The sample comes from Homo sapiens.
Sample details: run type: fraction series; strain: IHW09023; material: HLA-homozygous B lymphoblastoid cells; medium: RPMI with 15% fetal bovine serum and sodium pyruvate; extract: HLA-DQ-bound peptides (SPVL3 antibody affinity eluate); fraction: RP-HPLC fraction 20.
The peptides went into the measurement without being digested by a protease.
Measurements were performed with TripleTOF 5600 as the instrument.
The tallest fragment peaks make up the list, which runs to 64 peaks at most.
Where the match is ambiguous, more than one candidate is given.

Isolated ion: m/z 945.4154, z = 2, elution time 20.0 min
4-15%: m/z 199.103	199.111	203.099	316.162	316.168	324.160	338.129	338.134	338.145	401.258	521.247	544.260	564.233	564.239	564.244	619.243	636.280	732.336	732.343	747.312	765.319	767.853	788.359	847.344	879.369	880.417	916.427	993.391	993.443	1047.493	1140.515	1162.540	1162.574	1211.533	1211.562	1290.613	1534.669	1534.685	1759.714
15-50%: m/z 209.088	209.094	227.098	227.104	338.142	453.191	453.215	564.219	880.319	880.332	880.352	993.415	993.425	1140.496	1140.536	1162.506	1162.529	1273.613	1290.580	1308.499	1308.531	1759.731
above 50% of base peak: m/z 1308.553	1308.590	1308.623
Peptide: EPEPEPAFIDEDKMDQ
Probability: 0.99
Modified residues: none | Precursor mass error: +6.6 ppm | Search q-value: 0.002 | From protein: Signal transducing adapter molecule 1 (STAM, Q92783) | Measured neutral mass: 1888.816 Da | Residues the ladder does not order: E1-P2, K13-Q16
Interpreted peaks: 199.111 -> a2; 209.094 -> b2-H2O; 227.104 -> b2; 316.168 -> int. PAF; 324.160 -> int. PEP; 338.134 -> b3-H2O; 453.191 -> b4; 521.247 -> y4; 564.233 -> b5-H2O; 619.243 -> y5-NH3; 636.280 -> y5; 732.336 -> b7-H2O; 747.312 -> y6-H2O; 765.319 -> y6; 767.853 -> y13^2; 880.332 -> y7; 993.415 -> y8; 1140.496 -> y9; 1211.533 -> y10; 1290.580 -> y11-H2O; 1308.590 -> y11; 1534.669 -> y13